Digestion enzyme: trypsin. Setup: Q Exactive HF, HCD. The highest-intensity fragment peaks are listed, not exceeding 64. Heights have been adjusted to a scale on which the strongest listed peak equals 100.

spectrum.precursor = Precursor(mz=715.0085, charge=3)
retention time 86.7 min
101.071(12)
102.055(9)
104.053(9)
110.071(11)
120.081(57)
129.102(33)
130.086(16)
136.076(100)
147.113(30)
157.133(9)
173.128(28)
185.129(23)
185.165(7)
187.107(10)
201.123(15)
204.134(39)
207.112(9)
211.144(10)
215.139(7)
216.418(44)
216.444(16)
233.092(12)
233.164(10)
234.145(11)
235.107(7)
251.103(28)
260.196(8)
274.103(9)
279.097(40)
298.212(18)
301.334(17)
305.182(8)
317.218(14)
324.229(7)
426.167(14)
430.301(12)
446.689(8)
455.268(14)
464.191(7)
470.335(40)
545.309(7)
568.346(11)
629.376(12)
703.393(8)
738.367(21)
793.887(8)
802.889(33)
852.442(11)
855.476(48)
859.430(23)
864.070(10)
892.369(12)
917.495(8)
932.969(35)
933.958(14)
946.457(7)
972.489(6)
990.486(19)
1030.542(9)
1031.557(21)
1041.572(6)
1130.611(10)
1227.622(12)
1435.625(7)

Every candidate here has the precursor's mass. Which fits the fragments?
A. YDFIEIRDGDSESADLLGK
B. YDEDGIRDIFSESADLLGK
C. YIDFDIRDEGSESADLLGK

The answer is YDFIEIRDGDSESADLLGK, option A.

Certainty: 0.99
Identified fragments: 102.055 is E immonium | 120.081 is F immonium | 129.102 is y(1)-18 | 130.086 is y(1)-17 | 136.076 is Y immonium | 147.113 is y(1) | 187.107 is y(2)-17 | 204.134 is y(2) | 251.103 is a(2) | 274.103 is internal SAD | 279.097 is b(2) | 317.218 is y(3) | 426.167 is b(3) | 430.301 is y(4) | 703.393 is y(7) | 738.367 is y(14)^2+ | 793.887 is y(15)-18^2+ | 802.889 is y(15)^2+ | 859.430 is y(16)^2+ | 932.969 is y(17)^2+ | 990.486 is y(18)^2+